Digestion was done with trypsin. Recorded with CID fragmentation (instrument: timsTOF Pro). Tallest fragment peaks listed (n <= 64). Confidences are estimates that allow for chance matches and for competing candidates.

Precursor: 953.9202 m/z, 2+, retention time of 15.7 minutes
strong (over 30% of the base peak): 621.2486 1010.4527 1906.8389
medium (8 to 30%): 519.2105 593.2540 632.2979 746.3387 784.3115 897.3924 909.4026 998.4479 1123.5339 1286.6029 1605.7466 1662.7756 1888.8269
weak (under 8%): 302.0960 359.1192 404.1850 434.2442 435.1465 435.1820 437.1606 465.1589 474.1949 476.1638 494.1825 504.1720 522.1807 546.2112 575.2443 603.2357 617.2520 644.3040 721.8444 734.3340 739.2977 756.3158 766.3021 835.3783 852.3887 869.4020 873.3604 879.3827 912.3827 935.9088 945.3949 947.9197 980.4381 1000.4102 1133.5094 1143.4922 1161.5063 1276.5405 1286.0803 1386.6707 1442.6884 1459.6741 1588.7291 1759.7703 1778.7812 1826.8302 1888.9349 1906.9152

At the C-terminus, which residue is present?
Arginine (R).

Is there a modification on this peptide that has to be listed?
Modifications to report: none.

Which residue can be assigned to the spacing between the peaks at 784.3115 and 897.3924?
Observed 113.0809, residue mass 113.0841, matched to leucine or isoleucine (L/I).

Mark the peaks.
b3	302.0960
y4	404.1850
b4	465.1589
a5	494.1825
b5-H2O	504.1720
y5	519.2105
b5	522.1807
a6	593.2540
b6-H2O	603.2357
b6	621.2486
y6	632.2979
y13(2+)	721.8444
y7	746.3387
a7	756.3158
b7-H2O	766.3021
b7	784.3115
a8	869.4020
b8-H2O	879.3827
b8	897.3924
y8	909.4026
b9-H2O	980.4381
b9	998.4479
y9	1010.4527
y10	1123.5339
a10	1133.5094
b10-H2O	1143.4922
b10	1161.5063
y11	1286.6029
y13	1442.6884
y14-NH3	1588.7291
y14	1605.7466
y15	1662.7756
prec	1906.8389

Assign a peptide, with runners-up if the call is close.
#1 DEGYGVYLTYNLDGGDR - 99%

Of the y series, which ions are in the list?
y4, y5, y6, y7, y8, y9, y10, y11, y13, y14 and y15.

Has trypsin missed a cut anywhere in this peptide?
None present.